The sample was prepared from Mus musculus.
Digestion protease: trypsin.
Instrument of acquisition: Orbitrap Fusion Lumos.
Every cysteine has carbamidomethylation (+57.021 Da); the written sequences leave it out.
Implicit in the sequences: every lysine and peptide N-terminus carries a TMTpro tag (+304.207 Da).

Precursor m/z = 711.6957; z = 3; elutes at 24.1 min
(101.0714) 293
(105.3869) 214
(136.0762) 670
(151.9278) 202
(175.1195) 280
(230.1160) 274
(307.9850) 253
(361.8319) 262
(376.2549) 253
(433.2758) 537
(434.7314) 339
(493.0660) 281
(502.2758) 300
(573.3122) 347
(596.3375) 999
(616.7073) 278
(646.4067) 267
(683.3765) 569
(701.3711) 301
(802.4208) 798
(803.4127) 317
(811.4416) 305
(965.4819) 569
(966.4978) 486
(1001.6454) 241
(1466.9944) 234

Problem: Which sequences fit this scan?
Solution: AGYSQGATQYTQAQQAR (99%)

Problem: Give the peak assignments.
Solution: {"Q immonium": 101.0714, "Y immonium": 136.0762, "y1+": 175.1195, "int(TQ)": 230.1160, "b1+": 376.2549, "b2+": 433.2758, "y4+": 502.2758, "y5+": 573.3122, "b3+": 596.3375, "b4+": 683.3765, "y6+": 701.3711, "y7+": 802.4208, "b5+": 811.4416, "y8+": 965.4819}